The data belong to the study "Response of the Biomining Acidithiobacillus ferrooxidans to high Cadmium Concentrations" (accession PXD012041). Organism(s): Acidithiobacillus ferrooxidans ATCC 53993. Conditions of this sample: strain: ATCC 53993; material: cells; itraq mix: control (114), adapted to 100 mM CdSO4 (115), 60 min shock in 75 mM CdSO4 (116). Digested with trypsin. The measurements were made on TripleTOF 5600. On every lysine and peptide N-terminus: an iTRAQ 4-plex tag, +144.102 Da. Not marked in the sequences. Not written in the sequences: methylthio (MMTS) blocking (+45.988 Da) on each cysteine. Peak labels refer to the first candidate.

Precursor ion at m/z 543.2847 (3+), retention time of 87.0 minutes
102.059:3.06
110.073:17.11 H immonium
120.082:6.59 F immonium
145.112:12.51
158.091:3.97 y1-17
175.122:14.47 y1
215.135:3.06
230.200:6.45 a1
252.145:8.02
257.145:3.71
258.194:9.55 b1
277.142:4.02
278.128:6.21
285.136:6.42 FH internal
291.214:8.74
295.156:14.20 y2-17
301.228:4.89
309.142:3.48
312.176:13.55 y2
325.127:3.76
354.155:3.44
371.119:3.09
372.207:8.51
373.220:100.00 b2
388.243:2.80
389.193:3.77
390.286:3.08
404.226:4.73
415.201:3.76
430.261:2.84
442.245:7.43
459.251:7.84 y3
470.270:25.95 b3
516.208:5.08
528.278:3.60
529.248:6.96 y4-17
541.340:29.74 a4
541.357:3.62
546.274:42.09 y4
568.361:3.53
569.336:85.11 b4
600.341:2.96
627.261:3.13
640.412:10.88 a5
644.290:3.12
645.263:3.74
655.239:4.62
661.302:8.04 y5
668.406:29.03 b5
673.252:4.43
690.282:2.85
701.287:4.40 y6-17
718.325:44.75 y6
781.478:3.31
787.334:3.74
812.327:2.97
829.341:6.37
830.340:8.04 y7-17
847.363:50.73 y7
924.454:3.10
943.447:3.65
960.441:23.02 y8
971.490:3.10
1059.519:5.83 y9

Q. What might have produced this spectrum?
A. IDPVVIEGDSFHR
Posterior probability: 99%
Close rivals: n/a